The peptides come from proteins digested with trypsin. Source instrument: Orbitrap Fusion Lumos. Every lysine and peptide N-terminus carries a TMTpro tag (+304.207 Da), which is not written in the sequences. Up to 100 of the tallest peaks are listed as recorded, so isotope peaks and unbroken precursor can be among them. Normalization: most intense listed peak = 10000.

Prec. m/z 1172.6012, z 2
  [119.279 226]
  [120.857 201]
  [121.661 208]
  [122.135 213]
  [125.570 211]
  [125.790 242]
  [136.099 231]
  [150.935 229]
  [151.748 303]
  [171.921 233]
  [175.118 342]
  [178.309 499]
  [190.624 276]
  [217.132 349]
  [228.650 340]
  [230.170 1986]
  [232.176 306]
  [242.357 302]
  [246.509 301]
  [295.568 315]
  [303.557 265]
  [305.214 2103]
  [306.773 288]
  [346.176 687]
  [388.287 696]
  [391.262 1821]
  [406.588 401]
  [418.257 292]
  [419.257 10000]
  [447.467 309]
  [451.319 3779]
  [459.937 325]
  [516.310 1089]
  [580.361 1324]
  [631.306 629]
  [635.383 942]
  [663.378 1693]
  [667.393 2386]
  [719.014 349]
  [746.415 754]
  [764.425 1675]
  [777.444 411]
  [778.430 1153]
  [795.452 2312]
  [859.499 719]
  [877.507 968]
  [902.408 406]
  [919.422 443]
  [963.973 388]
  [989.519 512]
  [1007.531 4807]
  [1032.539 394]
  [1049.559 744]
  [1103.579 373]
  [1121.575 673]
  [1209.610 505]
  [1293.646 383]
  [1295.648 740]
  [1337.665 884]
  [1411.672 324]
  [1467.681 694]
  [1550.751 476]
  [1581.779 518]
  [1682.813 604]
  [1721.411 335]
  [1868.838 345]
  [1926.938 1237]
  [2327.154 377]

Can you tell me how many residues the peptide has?
Number of residues: 16.

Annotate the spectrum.
451.319 = y1, 580.361 = y2, 667.393 = y3, 795.452 = y4, 1007.531 = y6, 1121.575 = y7, 1295.648 = y9, 1467.681 = y11, 419.257 = b1, 516.310 = b2, 663.378 = b3, 764.425 = b4, 877.507 = b5, 1049.559 = b7, 1337.665 = b10, 777.444 = y4-H2O, 778.430 = y4-NH3, 989.519 = y6-H2O, 746.415 = b4-H2O, 859.499 = b5-H2O, 1032.539 = b7-NH3, 391.262 = a1, 635.383 = a3, 346.176 = PFT internal, 631.306 = PFTLGD internal, 305.214 = cleaved tag

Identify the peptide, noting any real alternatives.
NPFTLGDSSNPDQSEK (prob. 99%)

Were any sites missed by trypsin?
No site was missed.

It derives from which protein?
Zinc finger protein ZPR1 (Zpr1, Q62384), residues 368 to 383.

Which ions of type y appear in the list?
y1, y2, y3, y4, y6, y7, y9 and y11.